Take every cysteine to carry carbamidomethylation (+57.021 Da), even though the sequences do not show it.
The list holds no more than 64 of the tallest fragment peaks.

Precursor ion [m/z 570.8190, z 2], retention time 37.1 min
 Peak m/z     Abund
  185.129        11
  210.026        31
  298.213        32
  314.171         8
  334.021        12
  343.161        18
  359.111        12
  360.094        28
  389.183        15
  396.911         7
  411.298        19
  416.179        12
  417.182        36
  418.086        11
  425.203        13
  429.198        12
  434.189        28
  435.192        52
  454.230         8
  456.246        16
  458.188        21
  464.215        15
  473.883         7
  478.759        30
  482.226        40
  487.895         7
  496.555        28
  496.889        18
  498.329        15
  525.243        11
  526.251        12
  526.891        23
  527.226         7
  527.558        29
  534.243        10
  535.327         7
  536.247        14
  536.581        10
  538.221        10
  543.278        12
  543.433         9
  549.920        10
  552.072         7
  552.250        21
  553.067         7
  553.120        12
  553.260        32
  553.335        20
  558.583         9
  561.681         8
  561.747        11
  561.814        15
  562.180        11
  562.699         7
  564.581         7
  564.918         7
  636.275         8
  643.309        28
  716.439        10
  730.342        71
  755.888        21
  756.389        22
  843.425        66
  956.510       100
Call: AIILSFAYDK
Certainty: 0.99
Modified residues: none
Calculated monoisotopic mass: 1139.6227 Da
Mass error: +0.7 ppm
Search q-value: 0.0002
Measured neutral mass: 1139.623 Da
Order not shown by the fragments: A1-I2, F6-A7, Y8-K10
Matched peaks: 956.510: y8; 730.342: y6; 843.425: y7; 298.213: b3; 478.759: y8(2+); 643.309: y5; 411.298: b4; 498.329: b5; 561.814: parent-H2O(2+); 425.203: y3; 185.129: b2; 716.439: b7

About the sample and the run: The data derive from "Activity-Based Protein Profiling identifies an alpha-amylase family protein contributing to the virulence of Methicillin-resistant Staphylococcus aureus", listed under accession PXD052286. The sample under study is from Staphylococcus aureus. Conditions of this sample: strain: USA300 JE2; material: cells; medium: tryptic soy agar with 100 mM MgCl2; time: 24 h growth; extract: streptavidin enrichment of probe-labelled proteins. The digest was prepared with trypsin. The measurements used LTQ Orbitrap as the mass spectrometer and CID for fragmentation.